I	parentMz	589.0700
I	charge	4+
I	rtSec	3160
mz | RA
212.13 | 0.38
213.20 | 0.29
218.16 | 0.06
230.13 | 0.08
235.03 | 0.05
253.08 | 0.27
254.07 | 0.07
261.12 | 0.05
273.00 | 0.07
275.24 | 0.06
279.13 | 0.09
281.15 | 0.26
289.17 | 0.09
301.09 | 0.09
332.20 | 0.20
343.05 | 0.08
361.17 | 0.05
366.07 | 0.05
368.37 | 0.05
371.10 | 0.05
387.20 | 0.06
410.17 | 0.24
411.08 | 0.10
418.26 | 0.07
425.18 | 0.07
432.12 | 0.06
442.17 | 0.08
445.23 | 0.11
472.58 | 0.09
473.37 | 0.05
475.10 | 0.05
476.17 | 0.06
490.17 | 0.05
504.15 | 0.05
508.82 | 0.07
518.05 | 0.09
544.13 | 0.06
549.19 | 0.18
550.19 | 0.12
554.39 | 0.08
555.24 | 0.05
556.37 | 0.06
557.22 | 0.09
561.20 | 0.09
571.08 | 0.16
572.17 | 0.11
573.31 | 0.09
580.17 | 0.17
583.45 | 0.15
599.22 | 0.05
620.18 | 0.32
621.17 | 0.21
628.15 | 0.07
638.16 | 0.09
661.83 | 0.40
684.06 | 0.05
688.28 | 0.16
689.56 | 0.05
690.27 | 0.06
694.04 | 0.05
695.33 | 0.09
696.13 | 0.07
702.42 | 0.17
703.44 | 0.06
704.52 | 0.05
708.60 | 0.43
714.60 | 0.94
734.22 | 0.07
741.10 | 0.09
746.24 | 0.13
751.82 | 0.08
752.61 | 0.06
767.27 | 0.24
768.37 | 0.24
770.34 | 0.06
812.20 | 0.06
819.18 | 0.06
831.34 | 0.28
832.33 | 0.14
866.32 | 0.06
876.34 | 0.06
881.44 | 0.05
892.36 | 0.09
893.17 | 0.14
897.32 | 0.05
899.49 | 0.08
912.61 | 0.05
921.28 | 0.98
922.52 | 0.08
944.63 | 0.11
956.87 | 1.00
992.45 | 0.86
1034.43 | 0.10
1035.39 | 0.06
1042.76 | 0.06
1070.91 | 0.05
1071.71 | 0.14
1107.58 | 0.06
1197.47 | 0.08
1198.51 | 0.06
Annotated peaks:
275.24	y2 +KK
332.20	y3 +G
445.23	y4 +I
702.42	y6 +EQ
831.34	y7 +E
944.63	y8 +L
1107.58	y9 +Y
741.10	y12++ +PFE
892.36	y14++ +FR
921.28	y15++ +G
956.87	y16++ +A
638.16	y16+++
992.45	y17++ +A
661.83	y17+++
1042.76	y18++ +T
714.60	y19+++ +G
371.10	b4
442.17	b5 +A
556.37	y5-NH3
703.44	y6 isotope
832.33	y7 isotope
Suggested sequence: VIGTAAGFRPFEYLEEQIGKK (0.99)
Modified residues: none; Formula: C109H169N27O31; Monoisotopic mass: 2352.2478 Da; Precursor mass error: +1.3 ppm; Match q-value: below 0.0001; Protein: Putative phosphatase YhcW (yhcW, P54607); Protein positions: 43-63; Taxon: Bacillus subtilis; Observed mass: 2352.251 Da; Order not shown by the fragments: V1-I2, F8-R9, P10-E12, E16-Q17

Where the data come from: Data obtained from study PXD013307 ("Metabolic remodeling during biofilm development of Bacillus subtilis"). Species sampled: Bacillus subtilis subsp. subtilis NCIB 3610 = ATCC 6051 = DSM 10. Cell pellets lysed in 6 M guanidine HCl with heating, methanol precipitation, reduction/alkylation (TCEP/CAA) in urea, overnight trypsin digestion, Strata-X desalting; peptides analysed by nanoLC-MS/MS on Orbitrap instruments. The sample: strain: NCIB 3610; material: pellicle biofilm cells; time: 28 h. Digestion enzyme: trypsin. The data were collected using HCD fragmentation. Fragment masses are of low resolution, good to about 0.5 m/z.